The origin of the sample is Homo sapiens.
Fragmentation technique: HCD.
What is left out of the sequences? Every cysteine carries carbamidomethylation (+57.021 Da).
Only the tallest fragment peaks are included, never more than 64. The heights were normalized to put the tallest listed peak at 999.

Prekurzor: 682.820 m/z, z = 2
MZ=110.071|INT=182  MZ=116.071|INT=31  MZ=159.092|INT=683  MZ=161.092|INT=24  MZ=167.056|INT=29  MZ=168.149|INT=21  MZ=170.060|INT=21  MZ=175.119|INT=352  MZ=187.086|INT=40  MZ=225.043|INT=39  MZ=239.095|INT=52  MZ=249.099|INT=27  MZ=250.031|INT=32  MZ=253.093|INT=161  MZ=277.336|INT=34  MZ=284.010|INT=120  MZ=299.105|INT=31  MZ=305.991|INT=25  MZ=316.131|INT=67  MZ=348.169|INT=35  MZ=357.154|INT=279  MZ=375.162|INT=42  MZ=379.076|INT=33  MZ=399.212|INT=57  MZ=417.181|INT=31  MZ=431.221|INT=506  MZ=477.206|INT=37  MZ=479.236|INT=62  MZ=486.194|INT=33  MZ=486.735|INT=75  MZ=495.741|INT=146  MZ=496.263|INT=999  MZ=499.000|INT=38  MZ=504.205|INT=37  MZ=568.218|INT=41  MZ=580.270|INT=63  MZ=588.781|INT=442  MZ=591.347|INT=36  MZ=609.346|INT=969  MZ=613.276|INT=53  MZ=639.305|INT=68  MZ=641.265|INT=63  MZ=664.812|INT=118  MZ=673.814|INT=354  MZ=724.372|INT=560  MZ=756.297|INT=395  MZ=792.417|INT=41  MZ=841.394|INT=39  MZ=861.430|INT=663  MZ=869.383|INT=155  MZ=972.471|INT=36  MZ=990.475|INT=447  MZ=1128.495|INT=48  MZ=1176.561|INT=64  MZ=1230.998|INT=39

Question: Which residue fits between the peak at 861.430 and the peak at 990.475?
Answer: Spacing 129.045 -> glutamate (E), residue mass 129.043.

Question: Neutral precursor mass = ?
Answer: The neutral mass is 1363.625 Da, from (m/z − 1.00728) × 2.

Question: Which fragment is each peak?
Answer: {"y1": 175.119, "y3": 399.212, "y4": 496.263, "y5": 609.346, "y6": 724.372, "y7": 861.430, "y7 2+": 431.221, "y8": 990.475, "y8 2+": 495.741, "y9": 1176.561, "y9 2+": 588.781, "y10 2+": 639.305, "b3": 375.162, "b4": 504.205, "b5": 641.265, "b6": 756.297, "b7": 869.383, "y4-NH3": 479.236, "y5-H2O": 591.347, "y8-H2O": 972.471, "y8-H2O 2+": 486.735, "y9-NH3 2+": 580.270, "b3-H2O": 357.154, "b4-H2O": 486.194, "a2": 161.092, "a5": 613.276, "precursor-H2O 2+": 673.814, "HD internal": 253.093, "WE internal": 316.131, "WEHD internal": 568.218, "imm(H)": 110.071, "imm(W)": 159.092}

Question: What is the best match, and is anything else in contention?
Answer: STWEHDLPSHR
Confidence: confident

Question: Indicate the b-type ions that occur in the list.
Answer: b3, b4, b5, b6 and b7.

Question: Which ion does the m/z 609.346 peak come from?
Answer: m/z 609.346 represents y5, namely the last 5 residues (LPSHR), charge 1+.

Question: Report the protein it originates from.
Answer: Interferon-inducible GTPase 5 (IRGC, Q6NXR0), residues 230 to 240.